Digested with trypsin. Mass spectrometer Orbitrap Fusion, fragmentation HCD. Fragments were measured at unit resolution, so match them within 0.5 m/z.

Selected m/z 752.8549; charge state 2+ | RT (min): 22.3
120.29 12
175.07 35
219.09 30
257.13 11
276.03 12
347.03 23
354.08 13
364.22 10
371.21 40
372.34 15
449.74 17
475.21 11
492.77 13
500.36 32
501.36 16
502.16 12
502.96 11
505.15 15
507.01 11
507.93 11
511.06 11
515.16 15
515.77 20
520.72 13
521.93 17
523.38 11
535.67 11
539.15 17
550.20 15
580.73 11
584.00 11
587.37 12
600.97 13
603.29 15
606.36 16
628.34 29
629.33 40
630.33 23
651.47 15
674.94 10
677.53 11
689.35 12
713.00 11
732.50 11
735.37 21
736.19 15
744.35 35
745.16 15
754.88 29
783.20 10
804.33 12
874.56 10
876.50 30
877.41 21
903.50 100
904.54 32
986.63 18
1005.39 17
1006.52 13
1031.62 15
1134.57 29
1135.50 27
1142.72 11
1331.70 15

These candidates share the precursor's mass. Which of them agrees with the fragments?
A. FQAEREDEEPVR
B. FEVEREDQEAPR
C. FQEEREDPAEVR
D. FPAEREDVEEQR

Answer: A

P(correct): 99%
Assigned peaks: 175.07: y1, 371.21: y3, 500.36: y4, 629.33: y5, 744.35: y6, 276.03: b2, 347.03: b3, 876.50: b7, 1005.39: b8, 1134.57: b9, 257.13: y2-NH3, 745.16: y6 isotope, 877.41: b7 isotope, 1006.52: b8 isotope